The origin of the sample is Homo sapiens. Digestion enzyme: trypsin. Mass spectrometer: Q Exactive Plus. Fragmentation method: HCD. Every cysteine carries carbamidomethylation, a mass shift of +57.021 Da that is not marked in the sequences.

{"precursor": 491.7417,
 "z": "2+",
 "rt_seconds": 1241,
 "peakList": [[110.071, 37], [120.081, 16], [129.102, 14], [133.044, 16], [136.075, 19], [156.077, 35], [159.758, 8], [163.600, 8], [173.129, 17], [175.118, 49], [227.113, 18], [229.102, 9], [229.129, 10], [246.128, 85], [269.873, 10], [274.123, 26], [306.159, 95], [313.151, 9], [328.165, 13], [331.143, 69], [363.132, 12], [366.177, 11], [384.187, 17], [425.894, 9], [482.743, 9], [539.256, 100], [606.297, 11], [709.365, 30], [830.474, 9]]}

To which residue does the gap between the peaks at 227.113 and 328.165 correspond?
Spacing 101.052 -> threonine (T), residue mass 101.048.

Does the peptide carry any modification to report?
No, there is none to report.

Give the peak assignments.
156.077 y1 +H
227.113 y2 +A
328.165 y3 +T
539.256 y5 +PN
709.365 y7 +GI
274.123 b2 +CL
331.143 b3 +G
133.044 a1
246.128 a2
482.743 prec-H2O^2+
313.151 PNT internal
384.187 PNTA internal
110.071 Imm-H

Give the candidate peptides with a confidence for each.
1. CLGIPNTAH (99%)

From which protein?
Splicing factor 3A subunit 3 (SF3A3, Q12874), residues 437 to 445.

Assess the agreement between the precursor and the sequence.
With a calculated m/z of 491.7424, the error comes to -1.4 ppm.

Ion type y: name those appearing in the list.
y1, y2, y3, y5 and y7.